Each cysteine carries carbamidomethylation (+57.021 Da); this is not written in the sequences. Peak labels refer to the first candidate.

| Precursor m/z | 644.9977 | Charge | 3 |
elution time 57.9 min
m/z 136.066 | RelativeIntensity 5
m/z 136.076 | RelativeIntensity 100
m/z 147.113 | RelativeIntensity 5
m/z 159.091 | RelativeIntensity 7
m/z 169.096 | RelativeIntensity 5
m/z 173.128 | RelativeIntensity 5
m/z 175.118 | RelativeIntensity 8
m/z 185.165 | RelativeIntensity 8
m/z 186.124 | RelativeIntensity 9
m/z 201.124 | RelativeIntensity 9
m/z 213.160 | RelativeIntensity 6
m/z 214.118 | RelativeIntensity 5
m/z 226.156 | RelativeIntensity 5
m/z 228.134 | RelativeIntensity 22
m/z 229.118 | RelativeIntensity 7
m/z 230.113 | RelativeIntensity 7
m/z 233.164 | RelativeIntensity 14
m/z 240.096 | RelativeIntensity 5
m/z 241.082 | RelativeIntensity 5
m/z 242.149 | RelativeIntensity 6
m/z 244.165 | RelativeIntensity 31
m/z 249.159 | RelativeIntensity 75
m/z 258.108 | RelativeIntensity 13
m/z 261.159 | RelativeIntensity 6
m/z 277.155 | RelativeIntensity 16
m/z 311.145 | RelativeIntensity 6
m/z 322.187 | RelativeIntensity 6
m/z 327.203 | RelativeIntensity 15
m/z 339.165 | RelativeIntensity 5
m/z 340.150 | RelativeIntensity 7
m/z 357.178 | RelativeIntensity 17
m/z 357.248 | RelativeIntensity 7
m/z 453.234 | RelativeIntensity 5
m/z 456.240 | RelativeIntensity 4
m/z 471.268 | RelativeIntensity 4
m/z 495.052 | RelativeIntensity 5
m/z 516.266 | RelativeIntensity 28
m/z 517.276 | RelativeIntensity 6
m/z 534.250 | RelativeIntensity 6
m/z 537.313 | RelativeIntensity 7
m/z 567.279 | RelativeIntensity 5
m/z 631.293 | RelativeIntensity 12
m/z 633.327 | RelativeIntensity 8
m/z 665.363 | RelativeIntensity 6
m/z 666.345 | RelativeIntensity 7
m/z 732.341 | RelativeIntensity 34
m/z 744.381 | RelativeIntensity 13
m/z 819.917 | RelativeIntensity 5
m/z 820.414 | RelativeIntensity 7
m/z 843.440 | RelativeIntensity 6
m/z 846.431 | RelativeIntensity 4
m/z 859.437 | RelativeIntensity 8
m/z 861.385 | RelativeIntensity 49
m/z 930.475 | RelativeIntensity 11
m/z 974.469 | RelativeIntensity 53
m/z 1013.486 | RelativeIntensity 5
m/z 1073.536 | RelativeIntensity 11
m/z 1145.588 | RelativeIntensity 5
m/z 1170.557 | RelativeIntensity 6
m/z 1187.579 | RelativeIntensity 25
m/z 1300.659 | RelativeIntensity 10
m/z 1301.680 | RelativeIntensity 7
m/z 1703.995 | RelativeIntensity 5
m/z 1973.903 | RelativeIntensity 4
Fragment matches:
175.118,y1
322.187,y2
516.266,y4
631.293,y5
732.341,y6
861.385,y7
974.469,y8
1073.536,y9
1187.579,y10
1300.659,y11
277.155,b2
534.250,b4
633.327,b5
1170.557,y10-NH3
819.917,y14-H2O++
820.414,y14-NH3++
249.159,a2
185.165,VI-CO internal
186.124,NV-CO internal
201.124,EV-CO internal
213.160,VI internal
214.118,NV internal
228.134,IN internal
229.118,EV internal
230.113,QE-CO internal
240.096,QE-H2O internal
242.149,LQ internal
258.108,QE internal
327.203,VIN internal
339.165,QEV-H2O internal
357.178,QEV internal
136.076,imm(Y)
Top candidate: YLQEVINVLETDGHFR [99%]
Modifications: none; Calculated monoisotopic mass: 1931.9741 Da; Explained intensity: 73%; Cleavages seen: 12 of 15; Protein: Nucleobindin-1 (Nucb1, Q02819); Residues: 53-68; Species: Mus musculus

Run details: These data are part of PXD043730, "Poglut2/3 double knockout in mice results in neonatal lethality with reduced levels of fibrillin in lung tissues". Species of origin: Mus musculus. The proteins underwent trypsin digestion. Fragmentation was carried out by HCD, with Q Exactive as the instrument.